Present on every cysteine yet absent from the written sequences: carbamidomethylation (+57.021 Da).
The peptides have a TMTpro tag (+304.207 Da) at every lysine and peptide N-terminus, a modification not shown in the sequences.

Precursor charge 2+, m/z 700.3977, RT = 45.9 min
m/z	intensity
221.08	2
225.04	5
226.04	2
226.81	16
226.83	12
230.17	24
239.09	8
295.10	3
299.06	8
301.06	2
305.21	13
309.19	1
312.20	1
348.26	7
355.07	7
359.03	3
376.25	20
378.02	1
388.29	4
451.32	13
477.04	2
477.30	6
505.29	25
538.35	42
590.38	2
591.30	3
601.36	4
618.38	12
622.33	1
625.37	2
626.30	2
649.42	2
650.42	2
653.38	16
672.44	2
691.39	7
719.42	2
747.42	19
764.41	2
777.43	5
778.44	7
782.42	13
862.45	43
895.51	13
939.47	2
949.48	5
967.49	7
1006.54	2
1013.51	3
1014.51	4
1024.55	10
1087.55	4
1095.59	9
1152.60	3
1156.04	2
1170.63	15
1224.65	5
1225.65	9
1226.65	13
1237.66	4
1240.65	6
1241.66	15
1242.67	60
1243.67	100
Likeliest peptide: AELEDSK
ID confidence: 99%
PTMs: only the fixed ones
Calculated monoisotopic mass: 1398.7852 Da
Matched intensity: 41%
Bonds covered: 6 of 6
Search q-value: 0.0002
Source protein: Uncharacterized protein (Bd2369, Q6MKL9)
Residues: 449-455
Organism: Bdellovibrio bacteriovorus
Neutral mass: 1398.781 Da
Order taken from the database: none
Fragment ions:
* 305.21 = whole tag
* 348.26 = a1
* 376.25 = b1
* 451.32 = y1
* 477.30 = a2
* 505.29 = b2
* 538.35 = y2
* 590.38 = a3
* 618.38 = b3
* 653.38 = y3
* 691.39 = p-18^2
* 719.42 = a4
* 747.42 = b4
* 764.41 = y4-18
* 782.42 = y4
* 862.45 = b5
* 895.51 = y5
* 949.48 = b6
* 1006.54 = y6-18
* 1024.55 = y6

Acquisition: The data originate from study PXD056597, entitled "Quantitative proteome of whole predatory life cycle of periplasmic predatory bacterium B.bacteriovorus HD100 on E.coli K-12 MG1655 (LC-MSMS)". The sample is from Bdellovibrio bacteriovorus HD100. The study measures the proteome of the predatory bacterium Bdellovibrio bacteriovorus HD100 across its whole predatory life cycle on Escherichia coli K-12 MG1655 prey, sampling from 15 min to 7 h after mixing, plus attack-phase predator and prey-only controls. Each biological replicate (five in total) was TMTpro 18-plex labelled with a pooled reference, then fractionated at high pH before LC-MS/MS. Experimental condition: strain: HD100 and K-12 MG1655; material: cell pellet; genotype: wild type; medium: Ca/HEPES buffer. Peptides were produced with trypsin as the protease. Note that the instrument was Orbitrap Fusion Lumos.